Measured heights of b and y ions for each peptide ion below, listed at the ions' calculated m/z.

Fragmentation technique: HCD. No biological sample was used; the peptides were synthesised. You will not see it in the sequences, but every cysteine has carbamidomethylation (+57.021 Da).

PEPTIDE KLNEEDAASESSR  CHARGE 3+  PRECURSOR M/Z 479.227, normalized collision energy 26
mz[175.12]=30 = y1,
mz[242.19]=20 = b2,
mz[262.15]=40 = y2,
mz[283.13]=120 = y5 2+,
mz[307.66]=10 = b5 2+,
mz[318.65]=30 = y6 2+,
mz[349.18]=440 = y3,
mz[356.23]=20 = b3,
mz[365.17]=50 = b6 2+,
mz[400.69]=50 = b7 2+,
mz[478.23]=360 = y4,
mz[479.73]=50 = b9 2+,
mz[485.27]=50 = b4,
mz[565.26]=1000 = y5,
mz[614.31]=70 = b5,
mz[636.29]=280 = y6,
mz[707.33]=30 = y7,
mz[729.34]=480 = b6,
mz[800.38]=590 = b7,
mz[822.36]=20 = y8,
mz[871.42]=200 = b8,
mz[958.45]=30 = b9

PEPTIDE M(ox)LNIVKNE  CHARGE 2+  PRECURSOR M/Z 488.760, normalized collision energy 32
mz[148.06]=180 = y1,
mz[245.14]=20 = y4 2+,
mz[261.13]=790 = b2,
mz[262.10]=430 = y2,
mz[375.17]=510 = b3,
mz[390.20]=1000 = y3,
mz[415.24]=10 = y7 2+,
mz[488.25]=370 = b4,
mz[489.27]=720 = y4,
mz[587.32]=70 = b5,
mz[602.35]=190 = y5,
mz[716.39]=390 = y6,
mz[829.48]=90 = y7

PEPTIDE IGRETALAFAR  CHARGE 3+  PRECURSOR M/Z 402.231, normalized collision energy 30
mz[171.11]=10 = b2,
mz[175.12]=280 = y1,
mz[197.12]=20 = y3 2+,
mz[232.63]=20 = y4 2+,
mz[246.16]=200 = y2,
mz[314.67]=20 = b6 2+,
mz[393.22]=540 = y3,
mz[456.26]=30 = b4,
mz[464.26]=1000 = y4,
mz[546.30]=350 = y10 2+,
mz[557.30]=100 = b5,
mz[577.35]=230 = y5,
mz[628.34]=710 = b6,
mz[648.38]=20 = y6,
mz[741.43]=140 = b7,
mz[812.46]=30 = b8

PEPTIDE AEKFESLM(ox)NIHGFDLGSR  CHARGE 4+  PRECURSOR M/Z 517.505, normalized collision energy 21
mz[201.09]=110 = b2,
mz[216.63]=40 = y4 2+,
mz[262.15]=20 = y2,
mz[303.15]=50 = b5 2+,
mz[319.17]=250 = y3,
mz[329.18]=10 = b3,
mz[346.67]=70 = b6 2+,
mz[403.21]=70 = b7 2+,
mz[421.54]=80 = y11 3+,
mz[432.26]=80 = y4,
mz[439.55]=10 = b11 3+,
mz[444.72]=70 = y8 2+,
mz[459.23]=100 = y12 3+,
mz[476.25]=20 = b4,
mz[476.73]=40 = b8 2+,
mz[488.24]=100 = y13 3+,
mz[501.26]=40 = y9 2+,
mz[545.92]=60 = b14 3+,
mz[547.28]=30 = y5,
mz[558.28]=270 = y10 2+,
mz[580.28]=30 = y15 3+,
mz[605.29]=70 = b5,
mz[622.98]=510 = y16 3+,
mz[631.80]=1000 = y11 2+,
mz[658.82]=10 = b11 2+,
mz[665.99]=230 = y17 3+,
mz[688.34]=120 = y12 2+,
mz[692.33]=200 = b6,
mz[731.86]=100 = y13 2+,
mz[751.37]=50 = y7,
mz[760.86]=10 = b13 2+,
mz[796.38]=20 = y14 2+,
mz[805.41]=60 = b7,
mz[818.38]=240 = b14 2+,
mz[869.91]=20 = y15 2+,
mz[888.43]=30 = y8

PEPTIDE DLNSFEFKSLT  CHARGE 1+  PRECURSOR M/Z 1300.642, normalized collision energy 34
mz[229.12]=500 = b2,
mz[233.15]=30 = y2,
mz[320.18]=30 = y3,
mz[343.16]=750 = b3,
mz[430.19]=980 = b4,
mz[448.28]=1000 = y4,
mz[577.26]=280 = b5,
mz[595.34]=520 = y5,
mz[706.30]=600 = b6,
mz[724.39]=150 = y6,
mz[853.37]=190 = b7,
mz[871.46]=40 = y7,
mz[958.49]=30 = y8,
mz[981.47]=50 = b8,
mz[1068.50]=630 = b9,
mz[1072.53]=20 = y9,
mz[1181.58]=130 = b10,
mz[1185.61]=30 = y10